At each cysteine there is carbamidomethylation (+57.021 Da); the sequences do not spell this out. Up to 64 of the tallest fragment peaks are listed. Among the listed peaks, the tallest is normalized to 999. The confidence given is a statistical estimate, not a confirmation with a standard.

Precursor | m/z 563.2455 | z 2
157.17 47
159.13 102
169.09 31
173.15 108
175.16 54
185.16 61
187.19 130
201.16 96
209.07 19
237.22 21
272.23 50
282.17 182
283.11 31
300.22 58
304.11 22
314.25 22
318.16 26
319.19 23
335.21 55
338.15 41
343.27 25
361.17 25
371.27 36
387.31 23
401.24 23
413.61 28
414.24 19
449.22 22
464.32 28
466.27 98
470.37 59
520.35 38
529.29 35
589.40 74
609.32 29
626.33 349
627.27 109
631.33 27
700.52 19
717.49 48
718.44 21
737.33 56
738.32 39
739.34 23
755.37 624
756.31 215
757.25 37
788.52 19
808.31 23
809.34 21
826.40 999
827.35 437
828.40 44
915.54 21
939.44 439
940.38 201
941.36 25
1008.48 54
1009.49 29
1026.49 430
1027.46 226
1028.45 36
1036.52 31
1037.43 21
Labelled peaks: y1-H2O at 157.17; a2 at 159.13; b2-H2O at 169.09; y1 at 175.16; b2 at 187.19; a3 at 272.23; b3-H2O at 282.17; b3 at 300.22; y2-NH3 at 318.16; y2 at 335.21; a4 at 343.27; b4 at 371.27; y3-NH3 at 449.22; y3 at 466.27; y7++ at 470.37; y4-NH3 at 609.32; y4 at 626.33; y4 13C at 627.27; y5-H2O at 737.33; y5 at 755.37; y5 13C at 756.31; y6-H2O at 808.31; y6 at 826.40; y6 13C at 827.35; y7 at 939.44; y7 13C at 940.38; y8-H2O at 1008.48; y8 at 1026.49; y8 13C at 1027.46
Peptide candidates:
#1 VSLAECMCR, confident
Formula: C43H76N14O15S3
Monoisotopic mass: 1124.4777 Da
Explained intensity: 81%
Bond coverage: 8 of 8
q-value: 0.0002
Order taken from the database: none

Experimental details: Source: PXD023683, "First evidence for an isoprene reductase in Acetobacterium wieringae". Proteins were subjected to digestion with trypsin. The peptide ions were fragmented by HCD; the mass spectrometer was Orbitrap Fusion Lumos. Fragment m/z values are accurate only to about 0.5.